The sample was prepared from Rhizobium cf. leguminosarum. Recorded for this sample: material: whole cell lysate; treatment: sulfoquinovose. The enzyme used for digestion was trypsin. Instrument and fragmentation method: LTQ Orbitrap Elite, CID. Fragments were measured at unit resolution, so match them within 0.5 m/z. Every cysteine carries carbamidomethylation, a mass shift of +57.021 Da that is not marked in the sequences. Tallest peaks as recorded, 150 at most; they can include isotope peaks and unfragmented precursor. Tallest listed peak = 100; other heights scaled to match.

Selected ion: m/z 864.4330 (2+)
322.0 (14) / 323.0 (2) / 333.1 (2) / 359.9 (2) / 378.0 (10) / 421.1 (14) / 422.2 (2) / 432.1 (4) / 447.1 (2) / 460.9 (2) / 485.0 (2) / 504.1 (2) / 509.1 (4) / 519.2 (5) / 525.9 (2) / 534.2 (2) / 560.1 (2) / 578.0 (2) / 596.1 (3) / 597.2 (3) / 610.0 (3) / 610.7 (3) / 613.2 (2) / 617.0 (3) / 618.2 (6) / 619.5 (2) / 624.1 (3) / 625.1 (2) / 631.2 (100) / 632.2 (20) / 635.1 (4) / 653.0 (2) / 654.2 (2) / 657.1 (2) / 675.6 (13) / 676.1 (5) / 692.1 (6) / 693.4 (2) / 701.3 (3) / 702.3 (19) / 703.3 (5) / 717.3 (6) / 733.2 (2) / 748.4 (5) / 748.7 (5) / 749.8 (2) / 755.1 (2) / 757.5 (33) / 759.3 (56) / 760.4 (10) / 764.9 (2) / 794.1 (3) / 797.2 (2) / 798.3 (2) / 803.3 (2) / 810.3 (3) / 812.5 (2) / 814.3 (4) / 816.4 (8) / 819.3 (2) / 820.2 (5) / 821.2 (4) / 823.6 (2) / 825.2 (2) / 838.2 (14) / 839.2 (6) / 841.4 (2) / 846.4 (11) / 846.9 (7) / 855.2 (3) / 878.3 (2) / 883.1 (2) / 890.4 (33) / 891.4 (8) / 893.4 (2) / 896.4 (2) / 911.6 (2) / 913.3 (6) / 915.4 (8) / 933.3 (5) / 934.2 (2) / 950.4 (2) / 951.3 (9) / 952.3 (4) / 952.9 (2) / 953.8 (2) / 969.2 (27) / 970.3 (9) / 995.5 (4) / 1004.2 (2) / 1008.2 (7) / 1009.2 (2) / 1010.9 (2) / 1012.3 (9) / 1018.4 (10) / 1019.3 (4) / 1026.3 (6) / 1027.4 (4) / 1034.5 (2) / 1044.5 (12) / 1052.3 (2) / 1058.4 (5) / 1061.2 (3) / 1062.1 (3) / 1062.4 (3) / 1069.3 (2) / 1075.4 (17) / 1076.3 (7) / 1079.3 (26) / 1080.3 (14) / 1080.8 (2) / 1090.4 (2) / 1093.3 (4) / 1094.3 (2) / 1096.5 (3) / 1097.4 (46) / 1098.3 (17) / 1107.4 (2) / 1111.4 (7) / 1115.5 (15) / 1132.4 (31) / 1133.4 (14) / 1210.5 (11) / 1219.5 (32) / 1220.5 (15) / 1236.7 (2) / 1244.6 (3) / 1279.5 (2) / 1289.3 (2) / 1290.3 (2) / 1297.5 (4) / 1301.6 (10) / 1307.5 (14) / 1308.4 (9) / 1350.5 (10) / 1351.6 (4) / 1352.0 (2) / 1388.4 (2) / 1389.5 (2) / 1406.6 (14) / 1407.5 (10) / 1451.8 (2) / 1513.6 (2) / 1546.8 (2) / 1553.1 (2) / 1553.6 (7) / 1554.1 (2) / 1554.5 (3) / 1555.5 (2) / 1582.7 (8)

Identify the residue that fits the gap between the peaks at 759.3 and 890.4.
The difference is 131.1, which corresponds to methionine (M), residue mass 131.0.

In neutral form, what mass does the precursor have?
Result 1726.851 Da; calc: (m/z − 1.00728) × 2.

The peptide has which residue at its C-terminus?
R, arginine.

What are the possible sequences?
TLYMSGGQMGAPIVFR - high, 99%

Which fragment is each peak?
[(322.0, "y2"), (378.0, "b3"), (421.1, "y3"), (422.2, "y3 isotope"), (509.1, "b4"), (534.2, "y4"), (596.1, "b5"), (631.2, "y5"), (632.2, "y5 isotope"), (635.1, "b6-H2O"), (653.0, "b6"), (675.6, "y13++"), (692.1, "b7-H2O"), (702.3, "y6"), (703.3, "y6 isotope"), (757.5, "y14++"), (759.3, "y7"), (760.4, "y7 isotope"), (820.2, "b8-H2O"), (838.2, "b8"), (839.2, "b8 isotope"), (890.4, "y8"), (891.4, "y8 isotope"), (951.3, "b9-H2O"), (969.2, "b9"), (970.3, "b9 isotope"), (1008.2, "b10-H2O"), (1018.4, "y9"), (1019.3, "y9 isotope"), (1026.3, "b10"), (1027.4, "b10 isotope"), (1058.4, "y10-NH3"), (1075.4, "y10"), (1076.3, "y10 isotope"), (1079.3, "b11-H2O"), (1097.4, "b11"), (1098.3, "b11 isotope"), (1132.4, "y11"), (1133.4, "y11 isotope"), (1219.5, "y12"), (1220.5, "y12 isotope"), (1279.5, "a13"), (1307.5, "b13"), (1308.4, "b13 isotope"), (1350.5, "y13"), (1351.6, "y13 isotope"), (1406.6, "b14"), (1407.5, "b14 isotope"), (1553.6, "b15")]

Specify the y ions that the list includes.
y2, y3, y4, y5, y6, y7, y8, y9, y10, y11, y12, y13 and y14.

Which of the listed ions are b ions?
b3, b4, b5, b6, b8, b9, b10, b11, b13, b14 and b15.